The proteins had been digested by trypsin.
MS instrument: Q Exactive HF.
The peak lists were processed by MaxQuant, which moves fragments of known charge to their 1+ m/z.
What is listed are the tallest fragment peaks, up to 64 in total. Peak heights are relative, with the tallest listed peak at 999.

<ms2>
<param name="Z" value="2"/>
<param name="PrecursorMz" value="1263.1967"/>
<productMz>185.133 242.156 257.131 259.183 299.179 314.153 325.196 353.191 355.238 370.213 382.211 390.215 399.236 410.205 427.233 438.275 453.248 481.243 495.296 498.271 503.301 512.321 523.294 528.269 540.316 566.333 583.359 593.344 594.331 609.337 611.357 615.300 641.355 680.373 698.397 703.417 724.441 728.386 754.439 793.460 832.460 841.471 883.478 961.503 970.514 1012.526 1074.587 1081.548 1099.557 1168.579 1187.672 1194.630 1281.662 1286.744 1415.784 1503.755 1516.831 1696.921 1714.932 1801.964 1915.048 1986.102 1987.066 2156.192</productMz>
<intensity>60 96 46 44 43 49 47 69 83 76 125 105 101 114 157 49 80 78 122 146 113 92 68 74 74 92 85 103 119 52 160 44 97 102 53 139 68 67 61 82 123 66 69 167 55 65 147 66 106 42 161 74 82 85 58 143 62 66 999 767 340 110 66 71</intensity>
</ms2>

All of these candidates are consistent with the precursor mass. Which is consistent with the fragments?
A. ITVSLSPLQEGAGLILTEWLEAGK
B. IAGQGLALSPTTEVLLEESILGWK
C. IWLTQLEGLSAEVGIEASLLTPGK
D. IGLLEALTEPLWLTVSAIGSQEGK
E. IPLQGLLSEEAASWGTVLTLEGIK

The answer is B.

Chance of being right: 99%
Assignments: 1714.932 (y15), 1801.964 (y16), 1915.048 (y17), 961.503 (y8), 1187.672 (y10), 611.357 (b7), 427.233 (b5), 1074.587 (y9), 703.417 (y6), 832.460 (y7), 594.331 (b7-NH3), 410.205 (b5-NH3), 503.301 (y4), 1986.102 (y18), 390.215 (y3), 593.344 (b7-H2O), 399.236 (a5), 641.355 (internal-PTTEVL), 512.321 (a6), 583.359 (a7), 1286.744 (y11), 355.238 (internal-GLAL), 793.460 (b9-H2O), 370.213 (b4), 540.316 (b6), 528.269 (internal-PTTEV), 2156.192 (y20), 523.294 (b6-NH3), 724.441 (b8), 1696.921 (y15-H2O), 1516.831 (y13), 1415.784 (y12)